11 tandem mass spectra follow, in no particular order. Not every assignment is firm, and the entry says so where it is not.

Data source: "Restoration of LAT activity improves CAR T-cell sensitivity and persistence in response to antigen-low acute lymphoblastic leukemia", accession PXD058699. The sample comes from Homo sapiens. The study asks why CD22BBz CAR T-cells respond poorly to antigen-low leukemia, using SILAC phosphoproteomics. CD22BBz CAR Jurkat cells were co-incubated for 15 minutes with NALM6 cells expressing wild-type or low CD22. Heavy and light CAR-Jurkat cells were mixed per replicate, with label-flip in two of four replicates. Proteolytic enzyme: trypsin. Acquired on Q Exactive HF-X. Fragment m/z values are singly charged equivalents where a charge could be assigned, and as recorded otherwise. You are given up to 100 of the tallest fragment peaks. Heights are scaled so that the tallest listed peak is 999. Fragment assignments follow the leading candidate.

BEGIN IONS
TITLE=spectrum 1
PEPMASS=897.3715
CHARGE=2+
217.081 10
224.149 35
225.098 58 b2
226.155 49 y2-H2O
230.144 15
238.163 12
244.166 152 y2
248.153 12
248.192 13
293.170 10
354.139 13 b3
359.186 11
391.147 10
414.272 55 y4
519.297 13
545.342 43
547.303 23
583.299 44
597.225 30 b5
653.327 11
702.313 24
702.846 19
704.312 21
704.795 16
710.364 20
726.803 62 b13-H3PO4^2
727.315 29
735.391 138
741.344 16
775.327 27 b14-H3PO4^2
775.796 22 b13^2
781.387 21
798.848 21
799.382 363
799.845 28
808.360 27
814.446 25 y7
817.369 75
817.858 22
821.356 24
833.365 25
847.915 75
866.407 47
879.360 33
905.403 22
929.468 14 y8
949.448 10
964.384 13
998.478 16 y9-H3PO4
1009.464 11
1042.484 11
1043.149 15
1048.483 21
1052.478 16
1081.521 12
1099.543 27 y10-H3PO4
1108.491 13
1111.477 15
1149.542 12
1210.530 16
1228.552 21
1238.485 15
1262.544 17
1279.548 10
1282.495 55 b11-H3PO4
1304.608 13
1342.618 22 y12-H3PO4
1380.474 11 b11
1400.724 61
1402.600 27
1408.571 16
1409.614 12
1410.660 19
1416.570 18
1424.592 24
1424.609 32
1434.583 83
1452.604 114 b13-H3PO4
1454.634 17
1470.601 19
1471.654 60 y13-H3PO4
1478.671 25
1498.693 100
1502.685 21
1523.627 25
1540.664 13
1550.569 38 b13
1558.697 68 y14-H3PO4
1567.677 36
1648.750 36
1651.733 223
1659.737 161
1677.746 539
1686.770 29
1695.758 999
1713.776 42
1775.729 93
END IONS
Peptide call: HSENETS[Phospho]DREDGLPK, probability 65%; else HSENET[Phospho]SDREDGLPK, probability 30%
The site of the modification is ambiguous.

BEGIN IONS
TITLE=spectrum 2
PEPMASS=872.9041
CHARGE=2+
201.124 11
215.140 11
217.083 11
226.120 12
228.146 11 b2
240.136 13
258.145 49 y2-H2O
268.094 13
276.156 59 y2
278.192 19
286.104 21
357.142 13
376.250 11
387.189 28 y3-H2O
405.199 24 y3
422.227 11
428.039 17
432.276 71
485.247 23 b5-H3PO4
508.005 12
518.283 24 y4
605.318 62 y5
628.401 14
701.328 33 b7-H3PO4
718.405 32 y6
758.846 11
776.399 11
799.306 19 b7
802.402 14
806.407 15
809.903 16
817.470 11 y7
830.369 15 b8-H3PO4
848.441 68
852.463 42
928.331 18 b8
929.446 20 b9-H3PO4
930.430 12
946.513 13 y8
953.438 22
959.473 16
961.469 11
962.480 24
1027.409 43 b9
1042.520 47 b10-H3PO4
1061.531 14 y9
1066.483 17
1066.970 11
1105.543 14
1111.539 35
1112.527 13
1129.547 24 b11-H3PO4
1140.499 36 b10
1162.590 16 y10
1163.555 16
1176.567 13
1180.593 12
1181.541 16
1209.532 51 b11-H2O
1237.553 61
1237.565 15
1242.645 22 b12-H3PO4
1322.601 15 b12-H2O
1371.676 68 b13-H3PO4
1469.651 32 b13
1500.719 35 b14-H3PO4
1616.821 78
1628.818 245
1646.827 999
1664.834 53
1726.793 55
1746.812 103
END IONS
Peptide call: ARTSS[Phospho]TDEVLSLEEK, probability 40%; else ARTS[Phospho]STDEVLSLEEK, probability 30%; else ART[Phospho]SSTDEVLSLEEK, probability 25%
The site of the modification is ambiguous.

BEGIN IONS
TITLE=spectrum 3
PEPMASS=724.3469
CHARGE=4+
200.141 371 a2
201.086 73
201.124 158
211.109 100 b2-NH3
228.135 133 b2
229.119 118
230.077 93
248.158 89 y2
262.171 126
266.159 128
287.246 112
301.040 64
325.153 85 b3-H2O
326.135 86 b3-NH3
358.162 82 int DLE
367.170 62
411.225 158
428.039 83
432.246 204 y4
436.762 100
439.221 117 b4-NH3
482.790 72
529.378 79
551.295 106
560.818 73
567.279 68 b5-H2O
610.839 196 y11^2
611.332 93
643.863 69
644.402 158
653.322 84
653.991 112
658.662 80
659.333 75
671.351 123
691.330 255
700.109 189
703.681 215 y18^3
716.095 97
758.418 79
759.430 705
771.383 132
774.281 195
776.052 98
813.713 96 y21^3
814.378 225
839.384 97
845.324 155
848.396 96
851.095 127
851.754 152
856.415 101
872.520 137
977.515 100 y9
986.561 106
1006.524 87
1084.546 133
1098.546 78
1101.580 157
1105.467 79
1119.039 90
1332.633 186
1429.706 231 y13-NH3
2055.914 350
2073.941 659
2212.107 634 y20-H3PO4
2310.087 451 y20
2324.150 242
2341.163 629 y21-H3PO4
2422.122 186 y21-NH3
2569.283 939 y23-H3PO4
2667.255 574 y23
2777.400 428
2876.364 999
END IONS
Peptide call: QVDLESNPQNRS[Phospho]PESRPSVVYPSTK, probability 60%; else QVDLES[Phospho]NPQNRSPESRPSVVYPSTK, probability 25%; else something unlisted, probability 15%
The site of the modification is ambiguous.

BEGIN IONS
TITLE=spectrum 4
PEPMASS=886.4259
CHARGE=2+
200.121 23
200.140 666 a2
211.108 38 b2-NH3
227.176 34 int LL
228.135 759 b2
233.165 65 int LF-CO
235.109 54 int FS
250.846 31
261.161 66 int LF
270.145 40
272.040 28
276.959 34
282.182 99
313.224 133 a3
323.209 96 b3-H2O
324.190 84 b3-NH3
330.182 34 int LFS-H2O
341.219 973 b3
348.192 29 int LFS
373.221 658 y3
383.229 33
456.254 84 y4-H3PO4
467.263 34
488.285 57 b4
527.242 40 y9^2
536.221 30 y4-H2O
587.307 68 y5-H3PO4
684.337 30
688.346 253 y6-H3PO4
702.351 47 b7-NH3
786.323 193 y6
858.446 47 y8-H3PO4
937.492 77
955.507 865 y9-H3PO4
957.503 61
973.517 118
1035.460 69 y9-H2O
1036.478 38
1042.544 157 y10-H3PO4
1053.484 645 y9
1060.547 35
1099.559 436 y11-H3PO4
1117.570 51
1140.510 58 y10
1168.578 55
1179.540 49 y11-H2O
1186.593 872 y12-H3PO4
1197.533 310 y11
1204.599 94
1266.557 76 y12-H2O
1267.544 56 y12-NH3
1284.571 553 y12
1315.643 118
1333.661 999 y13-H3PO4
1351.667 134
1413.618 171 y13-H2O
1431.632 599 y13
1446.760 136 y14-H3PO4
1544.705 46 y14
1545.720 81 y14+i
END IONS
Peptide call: NLLFSGSPAVTMT[Phospho]PTR, probability 98%
Mods: phosphorylation on T13
Elemental formula: C74H123N20O26PS
Theoretical neutral mass: 1770.8376 Da
Mass error: -0.2 ppm
Residues whose order the peaks leave open: N1-L2, P8-V10, T11-T13, P14-R16

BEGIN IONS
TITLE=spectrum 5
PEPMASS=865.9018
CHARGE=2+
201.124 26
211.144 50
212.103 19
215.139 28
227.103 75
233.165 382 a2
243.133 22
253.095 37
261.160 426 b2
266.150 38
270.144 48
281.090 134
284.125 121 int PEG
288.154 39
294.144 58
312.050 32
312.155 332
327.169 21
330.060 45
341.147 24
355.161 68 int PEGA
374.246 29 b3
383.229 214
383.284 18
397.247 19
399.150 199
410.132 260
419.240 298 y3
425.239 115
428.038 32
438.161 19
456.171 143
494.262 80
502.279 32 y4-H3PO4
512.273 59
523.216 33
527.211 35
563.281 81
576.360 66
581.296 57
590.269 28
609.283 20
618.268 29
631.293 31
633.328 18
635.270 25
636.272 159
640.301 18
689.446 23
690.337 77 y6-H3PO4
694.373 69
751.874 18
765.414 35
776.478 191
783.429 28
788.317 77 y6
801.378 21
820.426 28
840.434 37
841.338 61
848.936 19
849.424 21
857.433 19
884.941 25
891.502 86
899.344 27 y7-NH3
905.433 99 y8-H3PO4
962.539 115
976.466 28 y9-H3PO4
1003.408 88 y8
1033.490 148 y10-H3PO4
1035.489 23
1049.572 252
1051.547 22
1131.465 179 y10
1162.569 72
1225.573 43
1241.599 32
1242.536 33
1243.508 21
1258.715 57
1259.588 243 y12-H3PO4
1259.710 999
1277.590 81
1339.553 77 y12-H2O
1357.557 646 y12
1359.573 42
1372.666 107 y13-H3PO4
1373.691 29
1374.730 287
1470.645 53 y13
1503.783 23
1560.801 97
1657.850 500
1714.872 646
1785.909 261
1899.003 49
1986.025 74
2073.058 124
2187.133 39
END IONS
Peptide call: FILPEGASQGMT[Phospho]PFR, probability 99%
Mods: phosphorylation on T12
Elemental formula: C75H116N19O24PS
Theoretical neutral mass: 1729.7899 Da
Mass error: -0.5 ppm
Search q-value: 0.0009
Residues whose order the peaks leave open: F1-I2, P4-E5, G6-A7, S8-Q9, G10-T12, P13-R15

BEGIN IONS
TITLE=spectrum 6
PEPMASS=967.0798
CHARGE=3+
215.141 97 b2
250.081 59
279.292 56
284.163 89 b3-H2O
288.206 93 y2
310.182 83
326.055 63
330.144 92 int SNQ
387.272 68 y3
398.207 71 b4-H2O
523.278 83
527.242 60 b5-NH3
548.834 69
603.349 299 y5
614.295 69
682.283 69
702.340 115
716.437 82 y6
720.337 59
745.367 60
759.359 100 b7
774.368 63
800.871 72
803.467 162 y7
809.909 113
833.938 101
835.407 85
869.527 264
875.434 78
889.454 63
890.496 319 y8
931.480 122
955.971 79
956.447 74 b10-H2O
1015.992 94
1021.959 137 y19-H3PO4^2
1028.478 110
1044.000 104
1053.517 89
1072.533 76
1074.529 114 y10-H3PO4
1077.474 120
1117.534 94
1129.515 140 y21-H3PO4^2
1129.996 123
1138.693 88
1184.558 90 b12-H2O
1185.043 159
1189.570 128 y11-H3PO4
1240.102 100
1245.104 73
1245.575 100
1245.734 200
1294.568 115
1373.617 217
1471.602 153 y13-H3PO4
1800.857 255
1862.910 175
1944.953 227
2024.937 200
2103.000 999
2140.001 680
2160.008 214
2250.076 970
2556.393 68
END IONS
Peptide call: LTSNQSQGSALDKS[Phospho]DDS[Phospho]DSSLSEVLR, probability 65%; else LTSNQSQGS[Phospho]ALDKSDDS[Phospho]DSSLSEVLR, probability 20%
The site of the modification is ambiguous.

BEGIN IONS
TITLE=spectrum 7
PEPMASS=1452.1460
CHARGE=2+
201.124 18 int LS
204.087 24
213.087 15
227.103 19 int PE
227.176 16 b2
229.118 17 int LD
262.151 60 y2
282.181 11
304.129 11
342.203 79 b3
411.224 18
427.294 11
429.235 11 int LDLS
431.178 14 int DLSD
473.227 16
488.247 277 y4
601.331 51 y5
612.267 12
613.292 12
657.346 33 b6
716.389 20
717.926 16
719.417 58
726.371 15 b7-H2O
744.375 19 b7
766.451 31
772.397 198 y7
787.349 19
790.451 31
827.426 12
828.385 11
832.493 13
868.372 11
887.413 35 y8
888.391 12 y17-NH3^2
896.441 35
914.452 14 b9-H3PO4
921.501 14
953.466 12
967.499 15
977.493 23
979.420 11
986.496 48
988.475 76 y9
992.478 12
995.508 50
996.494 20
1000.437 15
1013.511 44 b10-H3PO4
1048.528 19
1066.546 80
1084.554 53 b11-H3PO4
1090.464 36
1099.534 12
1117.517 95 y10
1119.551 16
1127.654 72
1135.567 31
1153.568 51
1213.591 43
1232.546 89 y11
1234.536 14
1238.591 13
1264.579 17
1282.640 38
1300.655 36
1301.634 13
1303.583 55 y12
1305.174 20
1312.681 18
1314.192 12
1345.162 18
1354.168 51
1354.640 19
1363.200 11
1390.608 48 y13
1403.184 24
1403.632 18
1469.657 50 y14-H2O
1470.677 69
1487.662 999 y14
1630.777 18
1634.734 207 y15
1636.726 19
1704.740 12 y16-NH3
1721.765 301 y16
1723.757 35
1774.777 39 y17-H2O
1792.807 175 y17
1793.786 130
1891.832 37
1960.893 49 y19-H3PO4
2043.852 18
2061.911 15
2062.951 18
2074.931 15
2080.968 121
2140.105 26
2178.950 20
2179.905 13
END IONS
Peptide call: LLDLSDSTS[Phospho]VASFPSADETDGNLPESR, probability 85%; else LLDLSDST[Phospho]SVASFPSADETDGNLPESR, probability 10%
The site of the modification is ambiguous.
Mods: phosphorylation on S9
Elemental formula: C118H188N31O52P
Theoretical neutral mass: 2902.2757 Da
Mass error: +0.6 ppm
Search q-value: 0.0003
Residues whose order the peaks leave open: L4-D6, T8-V10, G21-N22, P24-E25, S26-R27

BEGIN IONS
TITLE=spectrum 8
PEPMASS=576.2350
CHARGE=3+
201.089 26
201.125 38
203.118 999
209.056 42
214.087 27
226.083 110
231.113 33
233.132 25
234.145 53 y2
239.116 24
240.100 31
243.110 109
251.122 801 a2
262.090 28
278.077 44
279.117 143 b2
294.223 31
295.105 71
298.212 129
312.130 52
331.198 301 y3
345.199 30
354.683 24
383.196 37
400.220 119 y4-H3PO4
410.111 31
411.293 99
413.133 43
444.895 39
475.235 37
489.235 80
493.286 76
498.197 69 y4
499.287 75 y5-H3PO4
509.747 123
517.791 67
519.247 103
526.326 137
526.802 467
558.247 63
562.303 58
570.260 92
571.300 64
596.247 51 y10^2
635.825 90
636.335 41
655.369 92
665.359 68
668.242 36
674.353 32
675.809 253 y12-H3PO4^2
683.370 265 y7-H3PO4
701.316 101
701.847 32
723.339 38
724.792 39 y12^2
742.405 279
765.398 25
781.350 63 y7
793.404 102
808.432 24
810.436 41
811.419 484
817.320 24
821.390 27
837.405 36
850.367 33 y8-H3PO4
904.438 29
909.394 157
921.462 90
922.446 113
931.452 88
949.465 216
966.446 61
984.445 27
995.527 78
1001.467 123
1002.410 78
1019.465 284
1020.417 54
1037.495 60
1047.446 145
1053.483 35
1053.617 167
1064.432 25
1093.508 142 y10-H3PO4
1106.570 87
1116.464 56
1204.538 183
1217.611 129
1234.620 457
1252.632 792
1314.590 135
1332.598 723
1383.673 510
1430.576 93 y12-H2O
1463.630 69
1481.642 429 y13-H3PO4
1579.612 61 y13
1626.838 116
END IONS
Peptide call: FMEQSRS[Phospho]PSVS[Phospho]PSK, probability 90%; else FMEQS[Phospho]RSPSVS[Phospho]PSK, probability 5%
The site of the modification is ambiguous.
Mods: phosphorylation on S7 and phosphorylation on S11
Elemental formula: C66H109N19O29P2S
Theoretical neutral mass: 1725.6835 Da
Mass error: -0.2 ppm
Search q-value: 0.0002
Residues whose order the peaks leave open: E3-Q4, S5-S7, P8-V10, S13-K14

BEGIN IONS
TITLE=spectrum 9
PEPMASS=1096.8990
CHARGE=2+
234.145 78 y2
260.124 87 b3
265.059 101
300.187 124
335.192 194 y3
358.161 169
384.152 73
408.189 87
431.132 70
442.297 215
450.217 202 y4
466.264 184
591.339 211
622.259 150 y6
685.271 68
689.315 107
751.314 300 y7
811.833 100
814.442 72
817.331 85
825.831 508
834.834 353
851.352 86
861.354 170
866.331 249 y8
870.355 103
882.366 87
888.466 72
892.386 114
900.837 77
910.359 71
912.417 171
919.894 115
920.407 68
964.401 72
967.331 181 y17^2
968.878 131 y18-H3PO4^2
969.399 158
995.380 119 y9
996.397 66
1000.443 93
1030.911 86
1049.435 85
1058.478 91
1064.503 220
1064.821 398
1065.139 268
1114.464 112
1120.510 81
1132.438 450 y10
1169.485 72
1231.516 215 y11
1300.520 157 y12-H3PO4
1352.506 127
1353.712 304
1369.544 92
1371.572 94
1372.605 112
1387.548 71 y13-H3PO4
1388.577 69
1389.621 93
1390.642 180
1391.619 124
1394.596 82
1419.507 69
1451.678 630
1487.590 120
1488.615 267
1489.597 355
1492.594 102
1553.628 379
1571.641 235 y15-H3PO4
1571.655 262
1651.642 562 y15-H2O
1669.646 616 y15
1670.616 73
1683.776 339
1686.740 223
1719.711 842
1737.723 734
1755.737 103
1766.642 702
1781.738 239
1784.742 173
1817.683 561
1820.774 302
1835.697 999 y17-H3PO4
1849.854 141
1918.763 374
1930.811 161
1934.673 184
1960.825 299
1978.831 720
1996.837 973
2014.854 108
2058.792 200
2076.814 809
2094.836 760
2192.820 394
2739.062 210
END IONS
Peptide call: SATPS[Phospho]PSSS[Phospho]VHEDEGDDTSK, probability 70%; else SATPS[Phospho]PSS[Phospho]SVHEDEGDDTSK, probability 15%; else SATPS[Phospho]PS[Phospho]SSVHEDEGDDTSK, probability 10%
The site of the modification is ambiguous.

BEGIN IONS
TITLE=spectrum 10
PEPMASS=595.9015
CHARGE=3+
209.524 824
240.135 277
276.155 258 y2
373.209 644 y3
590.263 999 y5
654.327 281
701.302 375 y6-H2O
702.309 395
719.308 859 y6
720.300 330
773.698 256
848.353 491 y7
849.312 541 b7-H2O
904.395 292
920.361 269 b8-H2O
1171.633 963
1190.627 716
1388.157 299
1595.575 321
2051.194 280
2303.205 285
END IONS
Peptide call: ESS[Phospho]PEKEAEEGC[Carbamidomethyl]PEK, probability 70%; else ES[Phospho]SPEKEAEEGC[Carbamidomethyl]PEK, probability 20%
The site of the modification is ambiguous.

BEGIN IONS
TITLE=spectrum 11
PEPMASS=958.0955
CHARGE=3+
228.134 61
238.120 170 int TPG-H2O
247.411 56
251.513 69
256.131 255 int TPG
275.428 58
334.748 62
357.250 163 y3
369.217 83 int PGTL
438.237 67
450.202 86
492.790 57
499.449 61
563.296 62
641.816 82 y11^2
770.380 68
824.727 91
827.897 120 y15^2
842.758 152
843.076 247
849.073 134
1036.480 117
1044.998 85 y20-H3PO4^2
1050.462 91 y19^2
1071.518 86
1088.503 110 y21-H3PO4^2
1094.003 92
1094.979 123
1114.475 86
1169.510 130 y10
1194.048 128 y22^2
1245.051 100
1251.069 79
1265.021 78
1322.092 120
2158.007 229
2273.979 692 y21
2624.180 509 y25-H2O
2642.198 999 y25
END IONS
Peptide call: ETPGTLSSDTNDSGVELGEESRSS[Phospho]PLK, probability 60%; else ETPGTLSSDTNDSGVELGEESRS[Phospho]SPLK, probability 15%; else ETPGTLSSDTNDSGVELGEES[Phospho]RSSPLK, probability 15%
The site of the modification is ambiguous.